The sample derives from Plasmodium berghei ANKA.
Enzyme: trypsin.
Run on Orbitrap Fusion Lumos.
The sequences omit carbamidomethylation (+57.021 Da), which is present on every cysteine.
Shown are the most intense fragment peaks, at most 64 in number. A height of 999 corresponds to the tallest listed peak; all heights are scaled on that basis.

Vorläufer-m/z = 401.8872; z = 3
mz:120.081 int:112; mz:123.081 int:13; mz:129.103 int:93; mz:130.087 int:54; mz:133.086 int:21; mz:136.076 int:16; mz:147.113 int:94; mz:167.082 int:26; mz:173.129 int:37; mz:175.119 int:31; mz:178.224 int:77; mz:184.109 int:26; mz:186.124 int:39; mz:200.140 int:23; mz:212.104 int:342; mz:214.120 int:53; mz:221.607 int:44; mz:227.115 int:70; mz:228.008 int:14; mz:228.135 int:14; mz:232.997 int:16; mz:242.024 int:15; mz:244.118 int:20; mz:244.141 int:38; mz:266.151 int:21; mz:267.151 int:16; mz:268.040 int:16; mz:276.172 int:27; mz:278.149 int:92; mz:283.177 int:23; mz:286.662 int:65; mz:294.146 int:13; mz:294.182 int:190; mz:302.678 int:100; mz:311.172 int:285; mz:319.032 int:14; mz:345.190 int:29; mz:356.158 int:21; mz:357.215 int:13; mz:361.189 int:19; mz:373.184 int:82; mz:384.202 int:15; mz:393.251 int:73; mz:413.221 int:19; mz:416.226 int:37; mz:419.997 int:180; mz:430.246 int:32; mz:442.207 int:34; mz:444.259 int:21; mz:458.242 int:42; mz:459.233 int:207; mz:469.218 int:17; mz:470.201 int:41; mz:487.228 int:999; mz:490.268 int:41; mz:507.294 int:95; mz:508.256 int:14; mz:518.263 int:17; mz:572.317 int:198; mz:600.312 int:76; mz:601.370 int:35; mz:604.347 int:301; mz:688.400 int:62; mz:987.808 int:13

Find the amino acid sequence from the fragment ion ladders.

Precursor at m/z 401.8872 and 3+, hence neutral mass 1202.640 Da.

y ladder (C-terminus first), start = water + proton (19.018):
y1 147.113: +128.095 = K
y2 294.182: +147.069 = F
y3 393.251: +99.069 = V
y4 507.294: +114.043 = N
y5 604.347: +97.053 = P
MH+ - last y ion: 599.30 = a stretch that the mass alone does not identify

b ladder from the N-terminus, baseline proton = 1.007:
b2 244.141: +243.134 = tentatively D + K, or R + S, order unknown
b3 373.184: +129.043 = E
b4 487.228: +114.044 = N
b5 600.312: +113.084 = L/I

Reading, N- to C-terminus: [243.134]ENLPNVFK (unresolved stretches are given as masses). Leu and Ile weigh the same, so both are written L.

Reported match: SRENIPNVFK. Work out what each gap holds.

243.134 = SR (calculated 243.133)
The peptide's calculated mass is 1202.641 Da.

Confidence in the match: 0.99
Assignments: {"F immonium": 120.081, "y1-18": 129.103, "y1-17": 130.087, "y1": 147.113, "internal PN-28": 184.109, "internal NV-28": 186.124, "internal NI-28": 200.140, "internal PN": 212.104, "internal NV": 214.120, "b2-17": 227.115, "internal NI": 228.135, "b4^2": 244.118, "b2": 244.141, "y2-18": 276.172, "y2": 294.182, "y5^2": 302.678, "internal PNV": 311.172, "a3": 345.190, "b3-17": 356.158, "internal NVF": 361.189, "b3": 373.184, "y3": 393.251, "internal PNVF": 458.242, "a4": 459.233, "b4-18": 469.218, "b4-17": 470.201, "b4": 487.228, "y4-17": 490.268, "y4": 507.294, "a5": 572.317, "b5": 600.312, "y5": 604.347}